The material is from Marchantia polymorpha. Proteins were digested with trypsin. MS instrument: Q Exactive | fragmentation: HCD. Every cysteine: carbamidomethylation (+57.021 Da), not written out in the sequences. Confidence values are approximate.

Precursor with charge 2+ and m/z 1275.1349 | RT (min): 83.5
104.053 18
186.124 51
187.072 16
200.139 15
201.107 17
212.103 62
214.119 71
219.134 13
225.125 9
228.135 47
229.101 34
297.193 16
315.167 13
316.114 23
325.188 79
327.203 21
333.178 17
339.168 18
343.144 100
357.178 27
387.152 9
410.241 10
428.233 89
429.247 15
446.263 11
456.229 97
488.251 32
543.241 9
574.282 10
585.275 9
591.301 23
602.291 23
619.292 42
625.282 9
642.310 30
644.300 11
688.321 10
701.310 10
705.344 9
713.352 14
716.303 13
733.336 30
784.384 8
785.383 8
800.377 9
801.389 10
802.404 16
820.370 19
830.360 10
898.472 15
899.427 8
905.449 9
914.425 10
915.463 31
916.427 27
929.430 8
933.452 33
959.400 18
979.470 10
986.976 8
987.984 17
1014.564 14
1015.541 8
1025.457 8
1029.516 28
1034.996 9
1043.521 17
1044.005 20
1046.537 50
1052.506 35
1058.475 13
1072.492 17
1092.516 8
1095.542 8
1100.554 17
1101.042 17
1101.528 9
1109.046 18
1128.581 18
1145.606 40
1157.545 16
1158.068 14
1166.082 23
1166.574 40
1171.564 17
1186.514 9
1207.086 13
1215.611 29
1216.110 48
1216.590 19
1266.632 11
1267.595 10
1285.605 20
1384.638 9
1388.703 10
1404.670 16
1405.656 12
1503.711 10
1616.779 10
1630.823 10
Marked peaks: 104.053 imm. M, 186.124 int(NV-CO), 187.072 int(GE), 200.139 int(NI-CO), 201.107 a2+, 212.103 int(PN), 214.119 int(NV), 219.134 y2+, 228.135 int(NI), 229.101 b2+, 315.167 y3-H2O+, 316.114 int(GEE), 325.188 int(PNI), 327.203 int(INV), 333.178 y3+, 339.168 int(EIN-H2O), 343.144 b3+, 357.178 int(EIN), 387.152 int(AGEE), 428.233 a4+, 446.263 y4+, 456.229 b4+, 488.251 int(PNIY), 591.301 a5+, 602.291 int(PNIYN), 619.292 b5+, 705.344 a6+, 716.303 b6-NH3+, 733.336 b6+, 820.370 b7+, 916.427 b8-NH3+, 933.452 b8+, 979.470 b18-NH3++, 987.984 b18++, 1029.516 b9-NH3+, 1044.005 b19-NH3++, 1046.537 b9+, 1052.506 b19++, 1095.542 y20-NH3++, 1109.046 b20++, 1128.581 b10-NH3+, 1145.606 b10+, 1157.545 b21-NH3++, 1166.082 b21++, 1166.574 b21++ 13C, 1207.086 b22-NH3++, 1215.611 b22++, 1216.110 b22++ 13C, 1266.632 precursor-NH3++, 1404.670 y13+, 1630.823 b14+
Assignment: MPNIYNSLIVKDQNSAGEEINVT
Conf.: very strong, 99%
Theoretical neutral mass: 2548.2479 Da
Bond coverage: 15 of 22
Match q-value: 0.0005
Source protein: ATP synthase subunit beta, chloroplastic (atpB, P06284)
Organism: Marchantia polymorpha
Neutral mass: 2548.255 Da